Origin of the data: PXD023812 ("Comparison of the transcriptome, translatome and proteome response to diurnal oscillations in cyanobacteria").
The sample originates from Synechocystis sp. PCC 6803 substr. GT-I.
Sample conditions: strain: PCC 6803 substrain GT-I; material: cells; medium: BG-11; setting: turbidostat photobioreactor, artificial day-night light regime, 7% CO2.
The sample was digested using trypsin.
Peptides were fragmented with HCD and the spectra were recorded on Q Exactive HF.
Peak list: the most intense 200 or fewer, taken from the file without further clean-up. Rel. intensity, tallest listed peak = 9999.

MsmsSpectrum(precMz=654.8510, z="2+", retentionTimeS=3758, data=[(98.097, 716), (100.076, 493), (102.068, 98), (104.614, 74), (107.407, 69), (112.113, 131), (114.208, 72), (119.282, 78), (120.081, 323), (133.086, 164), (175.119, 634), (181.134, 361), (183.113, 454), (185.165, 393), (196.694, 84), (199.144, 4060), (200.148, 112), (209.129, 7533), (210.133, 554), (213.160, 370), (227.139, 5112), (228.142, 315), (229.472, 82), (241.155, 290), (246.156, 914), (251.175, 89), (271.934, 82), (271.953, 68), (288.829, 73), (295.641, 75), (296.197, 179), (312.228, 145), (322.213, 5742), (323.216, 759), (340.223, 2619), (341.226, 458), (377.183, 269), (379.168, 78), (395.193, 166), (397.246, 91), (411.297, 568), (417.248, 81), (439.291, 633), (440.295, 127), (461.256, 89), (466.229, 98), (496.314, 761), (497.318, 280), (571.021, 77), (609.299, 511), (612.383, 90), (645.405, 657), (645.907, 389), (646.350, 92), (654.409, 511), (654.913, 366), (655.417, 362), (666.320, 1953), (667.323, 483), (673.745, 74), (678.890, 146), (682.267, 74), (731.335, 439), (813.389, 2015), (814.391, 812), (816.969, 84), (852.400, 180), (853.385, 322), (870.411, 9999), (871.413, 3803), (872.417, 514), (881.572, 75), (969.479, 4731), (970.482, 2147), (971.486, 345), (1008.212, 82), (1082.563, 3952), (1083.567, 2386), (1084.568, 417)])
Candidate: (+26.02)-VTLVGFGSFEAR (85%); something else (15%)
Theoretical neutral mass: 1307.6874 Da
Mass error: +0.0 ppm
Intensity explained: 90%
Bond coverage: 8 of 11
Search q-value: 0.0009
From protein: DNA-binding protein HU (hup, P73418)
Observed mass: 1307.687 Da
Residues whose order the peaks leave open: V1-T2, S8-E10
Annotated peaks: y1 +R 175.119, y2 +A 246.156, y5 +SFE 609.299, y6 +G 666.320, y7 +F 813.389, y8 +G 870.411, y9 +V 969.479, y10 +L 1082.563, b2 +(+26.02)-VT 227.139, b3 +L 340.223, b4 +V 439.291, b5 +G 496.314, y8-H2O 852.400, y8-NH3 853.385, b2-H2O 209.129, b3-H2O 322.213, a1 98.097, a2 199.144, a3 312.228, a4 411.297, int(LV-CO) 185.165, int(LV) 213.160, int(LVGF) 417.248, immonium F 120.081, a2 M+1 200.148, b2-H2O M+1 210.133, b2 M+1 228.142, b3-H2O M+1 323.216, b3 M+1 341.226, b4 M+1 440.295, b5 M+1 497.318, y6 M+1 667.323, y7 M+1 814.391, y8 M+1 871.413, y8 M+2 872.417, y9 M+1 970.482, y9 M+2 971.486, y10 M+1 1083.567, y10 M+2 1084.568